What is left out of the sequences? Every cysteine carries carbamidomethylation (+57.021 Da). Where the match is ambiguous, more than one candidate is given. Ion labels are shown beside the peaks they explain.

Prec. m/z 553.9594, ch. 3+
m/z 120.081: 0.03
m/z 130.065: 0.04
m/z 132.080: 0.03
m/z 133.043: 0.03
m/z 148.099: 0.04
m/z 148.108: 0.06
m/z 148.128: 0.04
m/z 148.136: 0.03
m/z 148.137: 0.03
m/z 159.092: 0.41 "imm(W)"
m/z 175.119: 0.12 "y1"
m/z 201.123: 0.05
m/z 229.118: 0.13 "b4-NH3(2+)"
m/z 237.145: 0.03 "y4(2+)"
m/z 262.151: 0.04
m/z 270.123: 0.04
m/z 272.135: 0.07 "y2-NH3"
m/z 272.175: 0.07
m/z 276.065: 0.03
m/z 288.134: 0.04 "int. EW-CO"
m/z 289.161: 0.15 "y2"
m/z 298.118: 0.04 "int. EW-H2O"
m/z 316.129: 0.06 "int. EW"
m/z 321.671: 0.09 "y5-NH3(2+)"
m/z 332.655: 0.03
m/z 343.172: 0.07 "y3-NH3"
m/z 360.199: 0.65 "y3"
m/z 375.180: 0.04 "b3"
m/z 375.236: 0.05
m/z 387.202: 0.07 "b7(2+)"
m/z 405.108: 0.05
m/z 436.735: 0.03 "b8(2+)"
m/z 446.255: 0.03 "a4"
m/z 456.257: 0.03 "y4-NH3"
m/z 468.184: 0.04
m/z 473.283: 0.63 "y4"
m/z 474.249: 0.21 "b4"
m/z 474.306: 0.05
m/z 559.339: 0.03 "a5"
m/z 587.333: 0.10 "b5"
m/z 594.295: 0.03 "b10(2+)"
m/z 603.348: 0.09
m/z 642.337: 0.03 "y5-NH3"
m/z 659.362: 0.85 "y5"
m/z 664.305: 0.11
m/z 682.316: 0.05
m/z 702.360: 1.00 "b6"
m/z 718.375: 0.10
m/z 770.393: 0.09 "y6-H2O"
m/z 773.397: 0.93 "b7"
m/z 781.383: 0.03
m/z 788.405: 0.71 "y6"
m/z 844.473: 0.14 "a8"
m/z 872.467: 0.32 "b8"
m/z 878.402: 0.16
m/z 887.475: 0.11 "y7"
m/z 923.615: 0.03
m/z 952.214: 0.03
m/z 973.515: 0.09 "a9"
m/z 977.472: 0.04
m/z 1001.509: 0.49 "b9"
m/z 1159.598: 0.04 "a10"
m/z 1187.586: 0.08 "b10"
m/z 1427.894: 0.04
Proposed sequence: RMSVLDAVEWIANR (99%)
PTMs: none
Chemical formula: C72H118N22O21S
Matched intensity: 85%
Cleavages seen: 11 of 13
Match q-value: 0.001
Stretches of unproven order: R1-S3

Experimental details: Digestion enzyme: trypsin. The mass spectrometer was Q Exactive.